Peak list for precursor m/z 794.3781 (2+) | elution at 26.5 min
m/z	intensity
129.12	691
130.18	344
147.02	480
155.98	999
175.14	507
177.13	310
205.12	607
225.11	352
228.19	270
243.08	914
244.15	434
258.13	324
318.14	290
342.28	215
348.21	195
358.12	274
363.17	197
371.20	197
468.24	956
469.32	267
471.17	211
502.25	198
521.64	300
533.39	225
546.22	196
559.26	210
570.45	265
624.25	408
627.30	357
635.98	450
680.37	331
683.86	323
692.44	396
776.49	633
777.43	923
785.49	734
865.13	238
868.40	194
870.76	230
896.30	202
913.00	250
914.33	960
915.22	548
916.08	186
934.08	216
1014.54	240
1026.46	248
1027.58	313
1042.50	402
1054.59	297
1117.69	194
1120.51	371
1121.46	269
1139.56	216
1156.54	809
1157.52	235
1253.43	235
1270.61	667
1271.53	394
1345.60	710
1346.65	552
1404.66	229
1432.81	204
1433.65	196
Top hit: GFLNNQGETRLDSH
Confidence: 99%
Alternative assignments: none found
Mods: none; Formula: C66H102N22O24; Monoisotopic mass: 1586.7437 Da; Precursor error: -1.3 ppm; Explained intensity: 50%; Cleavages seen: 10 of 13; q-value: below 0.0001; Protein's organism: Xenopus laevis; Measured neutral mass: 1586.742 Da; Stretches of unproven order: G1-F2, G7-T9
Peaks accounted for:
129.12	691	n/a
130.18	344	n/a
147.02	480	n/a
155.98	999	y1
175.14	507	n/a
177.13	310	a2
205.12	607	b2
225.11	352	n/a
228.19	270	n/a
243.08	914	y2
244.15	434	n/a
258.13	324	n/a
318.14	290	b3
342.28	215	n/a
348.21	195	n/a
358.12	274	y3
363.17	197	n/a
371.20	197	n/a
468.24	956	n/a
469.32	267	n/a
471.17	211	y4
502.25	198	n/a
521.64	300	y9^2+
533.39	225	n/a
546.22	196	b5
559.26	210	b10^2+
570.45	265	n/a
624.25	408	n/a
627.30	357	y5
635.98	450	y11^2+
680.37	331	n/a
683.86	323	n/a
692.44	396	y12^2+
776.49	633	n/a
777.43	923	n/a
785.49	734	prec-H2O^2+
865.13	238	n/a
868.40	194	n/a
870.76	230	n/a
896.30	202	n/a
913.00	250	n/a
914.33	960	y8
915.22	548	y8 isotope
916.08	186	n/a
934.08	216	n/a
1014.54	240	n/a
1026.46	248	n/a
1027.58	313	n/a
1042.50	402	y9
1054.59	297	n/a
1117.69	194	n/a
1120.51	371	n/a
1121.46	269	n/a
1139.56	216	y10-NH3
1156.54	809	y10
1157.52	235	y10 isotope
1253.43	235	n/a
1270.61	667	y11
1271.53	394	y11 isotope
1345.60	710	b12
1346.65	552	b12 isotope
1404.66	229	a13
1432.81	204	b13
1433.65	196	b13 isotope

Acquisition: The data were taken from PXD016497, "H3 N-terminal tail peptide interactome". organism=Xenopus laevis. The sample: material: egg extract; extract: biotinylated H3.3 N-terminal tail peptide pull-down, streptavidin beads. Peptides were generated by digestion with trypsin. Note that the data were acquired on Orbitrap Fusion with HCD fragmentation. Expect fragment mass errors of up to 0.5 m/z.